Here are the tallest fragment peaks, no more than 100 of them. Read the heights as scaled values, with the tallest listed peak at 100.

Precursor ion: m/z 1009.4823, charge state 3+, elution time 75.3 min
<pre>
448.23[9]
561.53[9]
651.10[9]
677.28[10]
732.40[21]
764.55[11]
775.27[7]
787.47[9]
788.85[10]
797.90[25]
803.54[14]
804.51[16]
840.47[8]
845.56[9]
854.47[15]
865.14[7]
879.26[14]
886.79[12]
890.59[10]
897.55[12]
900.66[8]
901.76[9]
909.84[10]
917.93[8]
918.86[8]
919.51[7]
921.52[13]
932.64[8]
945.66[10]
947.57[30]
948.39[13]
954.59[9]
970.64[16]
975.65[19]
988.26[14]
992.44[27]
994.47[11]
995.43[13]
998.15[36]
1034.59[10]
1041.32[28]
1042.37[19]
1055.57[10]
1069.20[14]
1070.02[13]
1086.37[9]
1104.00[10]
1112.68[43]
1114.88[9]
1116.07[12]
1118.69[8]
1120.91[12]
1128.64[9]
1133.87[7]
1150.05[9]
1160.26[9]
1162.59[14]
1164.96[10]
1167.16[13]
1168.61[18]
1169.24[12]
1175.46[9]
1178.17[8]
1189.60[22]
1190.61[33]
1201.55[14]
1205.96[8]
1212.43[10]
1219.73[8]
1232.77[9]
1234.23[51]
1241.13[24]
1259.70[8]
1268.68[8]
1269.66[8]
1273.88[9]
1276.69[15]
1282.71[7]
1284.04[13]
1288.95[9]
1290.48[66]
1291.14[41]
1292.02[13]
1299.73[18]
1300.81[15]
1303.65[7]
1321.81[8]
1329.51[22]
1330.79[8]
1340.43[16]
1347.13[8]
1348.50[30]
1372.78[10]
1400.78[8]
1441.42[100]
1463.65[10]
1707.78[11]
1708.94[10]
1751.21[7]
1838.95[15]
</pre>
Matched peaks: y3 (448.23) | y4 (561.53) | b7-NH3 (787.47) | y6 (803.54) | b7 (804.51) | y7 (890.59) | b8-H2O (900.66) | b16^2 (919.51) | y8 (947.57) | y8 isotope (948.39) | b19^2 (1069.20) | y10 (1189.60) | b12-NH3 (1282.71) | b23^2 (1290.48) | b12 (1299.73) | b12 isotope (1300.81) | y11-NH3 (1303.65) | y25^2 (1463.65)
Best candidate: TFANLQENPNAVYMIMNQGSEILDWK (0.90)
Formula: C134H204N34O42S2
Precursor mass error: -2.1 ppm
Share of listed intensity explained: 19%
Backbone bonds with an ion: 9 of 25
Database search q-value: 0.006
Observed mass: 3025.425 Da

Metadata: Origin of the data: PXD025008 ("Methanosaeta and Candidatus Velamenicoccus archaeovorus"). Recorded for this sample: run type: fraction series; organism: Methanosaeta and Candidatus Velamenicoccus archaeovorus (enrichment culture); material: cells; medium: methanogenic medium with limonene as carbon source; fraction: gel slice 10. The enzyme used for digestion was trypsin. These are CID spectra acquired on LTQ Orbitrap Velos. Fragment masses are of low resolution, good to about 0.5 m/z.